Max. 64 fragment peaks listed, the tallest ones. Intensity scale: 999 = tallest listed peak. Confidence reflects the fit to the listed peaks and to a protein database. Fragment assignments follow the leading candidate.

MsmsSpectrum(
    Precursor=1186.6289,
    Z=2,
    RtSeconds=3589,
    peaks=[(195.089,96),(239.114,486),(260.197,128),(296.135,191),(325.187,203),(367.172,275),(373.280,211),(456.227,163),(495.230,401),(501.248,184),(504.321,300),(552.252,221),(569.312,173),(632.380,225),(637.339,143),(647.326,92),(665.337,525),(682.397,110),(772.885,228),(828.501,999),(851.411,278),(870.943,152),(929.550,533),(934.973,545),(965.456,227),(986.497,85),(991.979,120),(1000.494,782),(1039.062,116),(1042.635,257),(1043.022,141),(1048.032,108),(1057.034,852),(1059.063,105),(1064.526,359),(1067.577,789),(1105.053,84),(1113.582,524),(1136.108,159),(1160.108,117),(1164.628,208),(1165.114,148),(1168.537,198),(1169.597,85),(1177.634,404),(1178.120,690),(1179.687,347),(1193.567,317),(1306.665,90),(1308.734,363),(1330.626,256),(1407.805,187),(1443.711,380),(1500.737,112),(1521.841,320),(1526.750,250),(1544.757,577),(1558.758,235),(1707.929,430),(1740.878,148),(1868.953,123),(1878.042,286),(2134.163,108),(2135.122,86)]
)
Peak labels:
mz,ion
195.089,internal-HG
239.114,b2
260.197,y2
296.135,b3
325.187,internal-PVQ
367.172,b4
373.280,y3
456.227,internal-PVQM
495.230,b5
504.321,y4
552.252,b6
569.312,internal-PVQML
632.380,y5
637.339,a7
647.326,b7-H2O
665.337,b7
682.397,internal-PVQMLL
772.885,b14++
828.501,y7
851.411,b8
870.943,b16++
929.550,y8
934.973,b17++
965.456,b9
991.979,b18-NH3++
1000.494,b18++
1039.062,y18++
1042.635,y9
1048.032,b19-H2O++
1057.034,b19++
1059.063,y19-NH3++
1064.526,b10
1067.577,y19++
1113.582,b20++
1136.108,y20++
1177.634,parent-H2O++
1178.120,parent-NH3++
1179.687,y10
1193.567,b11
1308.734,y11
1330.626,b12
1407.805,y12
1443.711,b13
1521.841,y13
1526.750,b14-H2O
1544.757,b14
1707.929,y14
1740.878,b16
1868.953,b17
1878.042,y16
2134.163,y19
Proposed sequence: THGAQGLWNVEHLTPVQMLLK (99%)
Precursor error: -1.6 ppm
Backbone bonds with an ion: 19 of 20
Protein's organism: Psylliodes chrysocephalus
Precursor neutral mass: 2371.243 Da

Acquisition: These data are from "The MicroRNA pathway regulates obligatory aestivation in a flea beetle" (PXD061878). The sample derives from Psylliodes chrysocephalus. Sample conditions: material: whole body, adult females (pool of 4). Proteolysis: trypsin. The spectra come from Q Exactive, and fragmentation was by HCD.